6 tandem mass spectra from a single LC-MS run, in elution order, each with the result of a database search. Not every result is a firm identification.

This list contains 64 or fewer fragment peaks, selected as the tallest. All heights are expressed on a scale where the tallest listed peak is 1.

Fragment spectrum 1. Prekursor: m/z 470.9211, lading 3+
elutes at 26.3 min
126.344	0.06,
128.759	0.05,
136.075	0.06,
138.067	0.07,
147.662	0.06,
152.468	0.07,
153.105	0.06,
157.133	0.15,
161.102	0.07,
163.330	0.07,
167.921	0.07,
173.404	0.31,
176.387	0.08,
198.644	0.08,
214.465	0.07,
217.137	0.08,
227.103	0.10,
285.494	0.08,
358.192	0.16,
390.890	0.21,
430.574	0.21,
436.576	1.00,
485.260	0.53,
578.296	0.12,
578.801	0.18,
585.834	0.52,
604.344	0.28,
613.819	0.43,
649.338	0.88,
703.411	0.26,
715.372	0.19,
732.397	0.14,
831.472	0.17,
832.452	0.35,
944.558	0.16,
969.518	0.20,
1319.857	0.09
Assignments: y6 at 604.34, y7 at 703.41, y8 at 832.45, y9 at 969.52, y9 2+ at 485.26, y10 2+ at 578.30, y11 2+ at 613.82, y12 2+ at 649.34, a2 at 157.13
Proposed peptides:
1. IAAWHEVSGATIR [99%]
Theoretical neutral mass: 1409.7415 Da
Cleavages seen: 7 of 12
Taxon: Ferrimicrobium acidiphilum

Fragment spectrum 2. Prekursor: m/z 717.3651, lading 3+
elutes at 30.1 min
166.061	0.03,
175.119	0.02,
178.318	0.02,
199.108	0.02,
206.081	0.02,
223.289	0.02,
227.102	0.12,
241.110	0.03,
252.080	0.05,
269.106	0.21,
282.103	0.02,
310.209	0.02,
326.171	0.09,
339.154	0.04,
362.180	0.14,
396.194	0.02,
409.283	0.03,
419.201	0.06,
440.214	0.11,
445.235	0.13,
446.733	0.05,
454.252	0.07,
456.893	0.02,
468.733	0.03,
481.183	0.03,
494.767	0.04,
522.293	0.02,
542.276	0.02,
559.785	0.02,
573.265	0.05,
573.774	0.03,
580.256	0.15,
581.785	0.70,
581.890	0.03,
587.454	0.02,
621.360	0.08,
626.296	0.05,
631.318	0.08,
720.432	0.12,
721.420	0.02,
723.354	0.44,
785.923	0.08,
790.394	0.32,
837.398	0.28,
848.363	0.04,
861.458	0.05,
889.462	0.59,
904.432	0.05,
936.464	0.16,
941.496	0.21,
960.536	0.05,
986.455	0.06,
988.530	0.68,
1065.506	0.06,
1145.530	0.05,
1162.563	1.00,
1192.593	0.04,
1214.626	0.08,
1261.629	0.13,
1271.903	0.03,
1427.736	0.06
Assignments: y1 at 175.12, y4 at 454.25, y6 at 626.30, y7 at 723.35, y7 2+ at 362.18, y8 at 837.40, y8 2+ at 419.20, y9 at 936.46, y9 2+ at 468.73, y10 at 1065.51, y11 at 1162.56, y11 2+ at 581.79, y12 at 1261.63, y12 2+ at 631.32, y15 2+ at 785.92, y18 2+ at 941.50, b2 at 269.11, b4 at 481.18, b5 at 580.26, b6 2+ at 339.15, b7 at 790.39, b8 at 889.46, b8 2+ at 445.24, b9 at 988.53, b9 2+ at 494.77, b11 at 1214.63, b13 at 1427.74, y11-NH3 at 1145.53, y11-NH3 2+ at 573.27, a2 at 241.11, a9 at 960.54, int. PE-CO at 199.11, int. PE at 227.10, int. VPE at 326.17, int. VPLV at 409.28, int. PEVN at 440.21, int. PDVPL at 522.29, int. PDVPLV at 621.36
Proposed peptides:
1. MHPDVPLVVPEVNPGDAAHR [99%]
Theoretical neutral mass: 2149.0739 Da
Cleavages seen: 14 of 19
Taxon: Ferrimicrobium acidiphilum

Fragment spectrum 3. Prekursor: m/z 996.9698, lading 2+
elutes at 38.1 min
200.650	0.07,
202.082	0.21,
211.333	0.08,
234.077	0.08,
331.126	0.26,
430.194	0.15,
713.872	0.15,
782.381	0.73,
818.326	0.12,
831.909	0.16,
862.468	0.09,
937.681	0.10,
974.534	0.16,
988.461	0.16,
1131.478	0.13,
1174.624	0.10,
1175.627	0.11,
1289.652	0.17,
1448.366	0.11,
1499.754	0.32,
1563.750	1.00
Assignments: y13 at 1563.75, y13 2+ at 782.38, y14 2+ at 831.91, b2 at 202.08, b3 at 331.13, b4 at 430.19, y13-CH4SO at 1499.75, prec-NH3 2+ at 988.46
Proposed peptides:
1. NSEVPSM(+15.99)DLSEIQSWVR [60%]

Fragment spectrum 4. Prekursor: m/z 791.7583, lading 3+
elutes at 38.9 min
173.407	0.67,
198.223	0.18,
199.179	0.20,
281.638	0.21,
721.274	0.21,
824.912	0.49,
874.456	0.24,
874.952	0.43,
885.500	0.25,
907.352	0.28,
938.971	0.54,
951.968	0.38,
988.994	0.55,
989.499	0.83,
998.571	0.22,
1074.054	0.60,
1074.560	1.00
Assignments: y15 2+ at 824.91, y16 2+ at 874.46, y18 2+ at 988.99, y20 2+ at 1074.05, a2 at 199.18, y16 2+ isotope at 874.95, y18 2+ isotope at 989.50, y20 2+ isotope at 1074.56
Proposed peptides:
1. LLGLTQVFAGRPEGDPM(+15.99)SSLLR [60%]

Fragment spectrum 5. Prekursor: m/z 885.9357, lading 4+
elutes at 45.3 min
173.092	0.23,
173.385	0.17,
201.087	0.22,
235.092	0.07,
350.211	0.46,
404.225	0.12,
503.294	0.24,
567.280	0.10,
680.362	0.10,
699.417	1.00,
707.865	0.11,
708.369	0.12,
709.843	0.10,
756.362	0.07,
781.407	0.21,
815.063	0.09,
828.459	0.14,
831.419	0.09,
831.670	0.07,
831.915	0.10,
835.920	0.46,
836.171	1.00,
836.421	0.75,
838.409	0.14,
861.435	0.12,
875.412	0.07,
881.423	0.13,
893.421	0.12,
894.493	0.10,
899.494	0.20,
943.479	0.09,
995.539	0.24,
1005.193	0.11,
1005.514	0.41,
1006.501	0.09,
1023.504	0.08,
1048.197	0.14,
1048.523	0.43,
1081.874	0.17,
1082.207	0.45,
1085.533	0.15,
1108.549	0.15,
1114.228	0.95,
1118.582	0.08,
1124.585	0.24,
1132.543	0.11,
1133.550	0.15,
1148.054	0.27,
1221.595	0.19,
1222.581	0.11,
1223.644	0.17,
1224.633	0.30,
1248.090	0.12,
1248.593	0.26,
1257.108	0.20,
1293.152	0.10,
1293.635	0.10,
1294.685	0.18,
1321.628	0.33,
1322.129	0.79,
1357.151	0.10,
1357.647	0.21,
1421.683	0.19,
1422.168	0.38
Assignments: y4 at 404.23, y5 at 503.29, y7 at 699.42, y7 2+ at 350.21, y8 at 828.46, y9 at 899.49, y20 2+ at 1118.58, y22 2+ at 1224.63, y23 2+ at 1293.15, y26 3+ at 1005.19, y27 3+ at 1048.20, y28 3+ at 1081.87, y29 3+ at 1114.23, y29 4+ at 835.92, b2 at 201.09, b21 2+ at 1248.09, b22 2+ at 1321.63, b22 3+ at 881.42, b23 2+ at 1357.15, b24 2+ at 1421.68, y18-H2O 2+ at 995.54, a2 at 173.09, int. PTEWLE at 756.36, y29 4+ isotope at 836.17, y29 4+ 2nd isotope at 836.42, y27 3+ isotope at 1048.52, y28 3+ isotope at 1082.21, b21 2+ isotope at 1248.59, b22 2+ isotope at 1322.13, b23 2+ isotope at 1357.65
Proposed peptides:
1. AEPTEWLEHPDEVVVDRLESYFAEPVVAASR [90%]
Theoretical neutral mass: 3539.7209 Da
Cleavages seen: 13 of 30
Taxon: Ferrimicrobium acidiphilum

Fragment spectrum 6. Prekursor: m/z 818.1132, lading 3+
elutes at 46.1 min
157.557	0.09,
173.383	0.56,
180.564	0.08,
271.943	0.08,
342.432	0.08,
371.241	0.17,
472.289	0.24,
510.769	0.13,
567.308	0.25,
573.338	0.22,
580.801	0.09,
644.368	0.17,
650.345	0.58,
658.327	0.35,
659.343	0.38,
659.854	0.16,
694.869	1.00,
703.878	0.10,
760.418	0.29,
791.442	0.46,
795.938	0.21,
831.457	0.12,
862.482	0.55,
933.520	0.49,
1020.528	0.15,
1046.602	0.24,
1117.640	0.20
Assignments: y3 at 371.24, y4 at 472.29, y5 at 573.34, y6 at 644.37, y7 at 791.44, y8 at 862.48, y9 at 933.52, y10 at 1046.60, y11 at 1117.64, b6 at 658.33, b10 at 1020.53
Proposed peptides:
1. VPM(+15.99)NTVPPPALTTALAAFATTPVR [90%]
Theoretical neutral mass: 2451.3196 Da
Cleavages seen: 11 of 23
Taxon: Ferrimicrobium acidiphilum

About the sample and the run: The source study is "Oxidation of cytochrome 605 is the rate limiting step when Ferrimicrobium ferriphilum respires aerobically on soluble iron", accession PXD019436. Sample from Ferrimicrobium acidiphilum DSM 19497. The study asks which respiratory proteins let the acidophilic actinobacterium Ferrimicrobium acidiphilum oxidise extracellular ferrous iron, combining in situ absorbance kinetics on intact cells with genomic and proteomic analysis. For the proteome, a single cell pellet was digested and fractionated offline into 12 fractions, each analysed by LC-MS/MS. Sample details: strain: DSM 19497; material: cells. For digestion, trypsin was used. Fragmentation by HCD; spectra measured on Orbitrap Fusion.